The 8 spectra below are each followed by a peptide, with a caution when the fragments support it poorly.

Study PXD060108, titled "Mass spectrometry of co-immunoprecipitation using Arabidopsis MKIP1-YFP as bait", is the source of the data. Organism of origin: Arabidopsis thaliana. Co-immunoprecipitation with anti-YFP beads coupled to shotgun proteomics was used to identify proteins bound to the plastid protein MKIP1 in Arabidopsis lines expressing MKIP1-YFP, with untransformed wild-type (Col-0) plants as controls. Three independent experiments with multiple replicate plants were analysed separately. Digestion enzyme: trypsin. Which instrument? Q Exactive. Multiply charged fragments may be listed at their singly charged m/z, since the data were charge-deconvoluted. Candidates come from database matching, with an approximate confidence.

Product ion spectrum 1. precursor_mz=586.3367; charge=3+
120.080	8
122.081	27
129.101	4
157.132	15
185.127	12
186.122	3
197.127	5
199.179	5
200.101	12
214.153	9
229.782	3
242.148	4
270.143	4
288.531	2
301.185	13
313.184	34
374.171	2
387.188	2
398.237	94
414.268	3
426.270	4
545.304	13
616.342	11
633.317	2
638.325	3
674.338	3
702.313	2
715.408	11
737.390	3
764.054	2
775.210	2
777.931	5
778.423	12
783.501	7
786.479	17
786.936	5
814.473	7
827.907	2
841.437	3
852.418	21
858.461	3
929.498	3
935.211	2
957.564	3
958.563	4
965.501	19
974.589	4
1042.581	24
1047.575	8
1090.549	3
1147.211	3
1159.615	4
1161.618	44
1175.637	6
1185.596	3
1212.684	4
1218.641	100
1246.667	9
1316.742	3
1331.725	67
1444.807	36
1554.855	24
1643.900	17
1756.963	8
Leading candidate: IAQIIGPVLDVAFPPGK with a sodium ion in place of a proton (+21.982 Da); the site is not settled
Chance of being right: 90%
Source protein: ATP synthase subunit beta, chloroplastic (atpB, P19366) | Organism: Arabidopsis thaliana
Explained peaks: y12 (1218.64); y4 (398.24); y13 (1331.73); y11 (1161.62); y14 (1444.81); b3 (313.18); y15-H2O (1554.86); b10 (1042.58); y8 (852.42); y9 (965.50); y16 (1643.90); a2 (157.13); y5 (545.30); y3 (301.19); y15-NH3(2+) (778.42); internal AQ (200.10); b2 (185.13); y6 (616.34); y7 (715.41); internal QI-CO (214.15); imm F (120.08); y15(2+) (786.94); internal PV (197.13); y15-H2O(2+) (777.93); y1-H2O (129.10); internal QI (242.15); b4 (426.27); b12 (1212.68); y2-H2O (186.12)

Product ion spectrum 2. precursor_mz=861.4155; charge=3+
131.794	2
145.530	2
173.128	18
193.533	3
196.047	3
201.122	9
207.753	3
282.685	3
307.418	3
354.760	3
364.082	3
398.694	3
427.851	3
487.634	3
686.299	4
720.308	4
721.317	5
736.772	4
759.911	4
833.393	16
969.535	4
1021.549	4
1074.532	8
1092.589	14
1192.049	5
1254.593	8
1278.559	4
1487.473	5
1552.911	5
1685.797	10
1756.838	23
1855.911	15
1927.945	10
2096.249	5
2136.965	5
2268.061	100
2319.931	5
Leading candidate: not identified

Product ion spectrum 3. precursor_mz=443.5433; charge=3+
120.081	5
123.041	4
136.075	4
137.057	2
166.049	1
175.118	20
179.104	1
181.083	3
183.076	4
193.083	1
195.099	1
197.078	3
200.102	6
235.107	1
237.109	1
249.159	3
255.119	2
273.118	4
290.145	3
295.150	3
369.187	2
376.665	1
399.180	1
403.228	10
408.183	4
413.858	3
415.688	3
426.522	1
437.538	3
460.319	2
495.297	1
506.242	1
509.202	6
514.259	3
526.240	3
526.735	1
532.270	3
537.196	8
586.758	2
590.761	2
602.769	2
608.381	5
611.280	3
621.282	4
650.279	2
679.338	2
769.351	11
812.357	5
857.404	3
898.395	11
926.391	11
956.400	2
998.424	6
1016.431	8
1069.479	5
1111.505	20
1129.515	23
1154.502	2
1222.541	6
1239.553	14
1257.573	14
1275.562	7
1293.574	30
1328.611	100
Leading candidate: AQLGEIFELDR and a calcium ion in place of two protons (+37.947 Da), position not fixed by the fragments
Chance of being right: 90%
Source protein: Photosystem II CP47 reaction center protein (psbB, P56777) | Organism: Arabidopsis thaliana
Explained peaks: parent (1328.61); y9 (1129.52); y9-H2O (1111.51); y1 (175.12); y10 (1257.57); y10-H2O (1239.55); b8 (926.39); a8 (898.40); y3 (403.23); b5 (537.20); y8 (1016.43); y8-H2O (998.42); b2 (200.10); a5 (509.20); imm F (120.08); y2-NH3 (273.12); b2-NH3 (183.08); y2 (290.15); y4 (532.27); y4-H2O (514.26); parent-H2O(3+) (437.54); b6 (650.28); y5 (679.34); b10 (1154.50)

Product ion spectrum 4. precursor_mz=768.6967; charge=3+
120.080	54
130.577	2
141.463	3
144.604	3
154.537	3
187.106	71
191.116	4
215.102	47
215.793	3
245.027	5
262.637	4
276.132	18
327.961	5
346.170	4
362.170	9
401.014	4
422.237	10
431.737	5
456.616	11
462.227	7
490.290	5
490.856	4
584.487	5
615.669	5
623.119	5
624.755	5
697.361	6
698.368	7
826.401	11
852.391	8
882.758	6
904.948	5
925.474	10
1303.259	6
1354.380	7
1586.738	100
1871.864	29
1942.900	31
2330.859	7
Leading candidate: DVFAGIDPDLDAQVEFGAFQK and a sodium ion in place of a proton (+21.982 Da), position not fixed by the fragments
Chance of being right: 40%
Explained peaks: y14 (1586.74); a2 (187.11); imm F (120.08); b2 (215.10); y18 (1942.90); y17 (1871.86); internal FQ (276.13); y7 (826.40); y8 (925.47); y3 (422.24); b3 (362.17); y6 (697.36)

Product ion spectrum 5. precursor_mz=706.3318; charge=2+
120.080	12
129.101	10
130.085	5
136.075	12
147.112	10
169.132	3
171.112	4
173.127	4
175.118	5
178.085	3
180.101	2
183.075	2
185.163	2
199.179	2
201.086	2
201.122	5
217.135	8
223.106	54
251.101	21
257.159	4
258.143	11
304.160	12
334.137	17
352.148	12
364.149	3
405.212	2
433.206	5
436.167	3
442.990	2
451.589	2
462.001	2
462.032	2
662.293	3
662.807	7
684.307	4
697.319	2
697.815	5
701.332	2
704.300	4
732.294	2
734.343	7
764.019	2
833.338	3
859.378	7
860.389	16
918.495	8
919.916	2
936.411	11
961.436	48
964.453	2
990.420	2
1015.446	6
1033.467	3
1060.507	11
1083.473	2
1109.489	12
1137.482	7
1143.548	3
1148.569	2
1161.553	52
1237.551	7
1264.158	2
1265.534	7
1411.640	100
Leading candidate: SYTVTGVEMFQK, carrying a sodium ion in place of a proton (+21.982 Da) at an undetermined site
Chance of being right: 90%
Explained peaks: parent (1411.64); a2 (223.11); y10 (1161.55); y8 (961.44); b2 (251.10); b3-H2O (334.14); y7 (860.39); a10 (1109.49); b3 (352.15); imm Y (136.08); imm F (120.08); y9 (1060.51); y2-NH3 (258.14); y1 (147.11); y1-H2O (129.10); b8 (859.38); b11 (1265.53); y11(2+) (662.81); a11 (1237.55); b10 (1137.48); internal TV (201.12); y1-NH3 (130.09); b4-H2O (433.21); parent-NH3(2+) (697.82); y5 (704.30); y2-H2O (257.16); internal TV-CO (173.13); y10-H2O (1143.55); b9 (990.42); y3-NH3 (405.21); parent-H2O(2+) (697.32)

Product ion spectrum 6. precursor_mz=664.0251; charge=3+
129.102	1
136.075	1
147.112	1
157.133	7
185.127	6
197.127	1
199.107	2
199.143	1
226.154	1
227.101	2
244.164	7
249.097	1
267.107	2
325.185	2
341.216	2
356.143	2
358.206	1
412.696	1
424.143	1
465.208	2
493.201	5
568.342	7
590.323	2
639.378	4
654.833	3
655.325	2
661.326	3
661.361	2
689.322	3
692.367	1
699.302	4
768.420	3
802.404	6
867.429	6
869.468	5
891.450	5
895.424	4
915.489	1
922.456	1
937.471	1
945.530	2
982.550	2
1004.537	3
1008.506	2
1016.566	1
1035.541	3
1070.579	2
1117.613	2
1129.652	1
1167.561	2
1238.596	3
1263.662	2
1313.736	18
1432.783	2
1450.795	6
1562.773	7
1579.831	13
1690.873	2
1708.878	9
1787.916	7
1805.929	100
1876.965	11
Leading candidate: no peptide assigned

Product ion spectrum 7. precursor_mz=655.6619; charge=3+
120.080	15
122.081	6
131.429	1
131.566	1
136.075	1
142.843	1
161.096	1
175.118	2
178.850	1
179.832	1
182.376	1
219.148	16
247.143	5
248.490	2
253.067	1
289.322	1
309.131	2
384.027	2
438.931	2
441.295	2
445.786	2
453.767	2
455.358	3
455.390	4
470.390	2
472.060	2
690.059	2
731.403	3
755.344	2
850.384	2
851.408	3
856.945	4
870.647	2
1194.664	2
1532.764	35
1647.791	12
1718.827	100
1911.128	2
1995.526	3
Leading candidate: FVADGVFYAELNEVLTR with a sodium ion in place of a proton (+21.982 Da); the site is not settled
Chance of being right: 40%
Explained peaks: y15 (1718.83); y13 (1532.76); a2 (219.15); imm F (120.08); y14 (1647.79); b2 (247.14); y6 (731.40); y15-NH3(2+) (851.41); y1 (175.12); imm Y (136.08)

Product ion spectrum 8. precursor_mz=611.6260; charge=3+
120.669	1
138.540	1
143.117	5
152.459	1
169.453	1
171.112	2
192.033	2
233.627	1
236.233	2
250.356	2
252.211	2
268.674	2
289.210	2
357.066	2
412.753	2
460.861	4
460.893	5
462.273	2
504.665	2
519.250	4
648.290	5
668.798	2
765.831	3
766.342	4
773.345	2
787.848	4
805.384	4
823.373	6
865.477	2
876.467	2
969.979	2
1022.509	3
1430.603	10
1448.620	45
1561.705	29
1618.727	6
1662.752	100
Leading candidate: GITINTATVEYETENR and a sodium ion in place of a proton (+21.982 Da), position not fixed by the fragments
Chance of being right: 40%
Explained peaks: y14 (1662.75); y12 (1448.62); y13 (1561.71); y12-H2O (1430.60); y14-NH3(2+) (823.37); y5 (648.29); a2 (143.12); y4 (519.25); b10 (1022.51); b2 (171.11)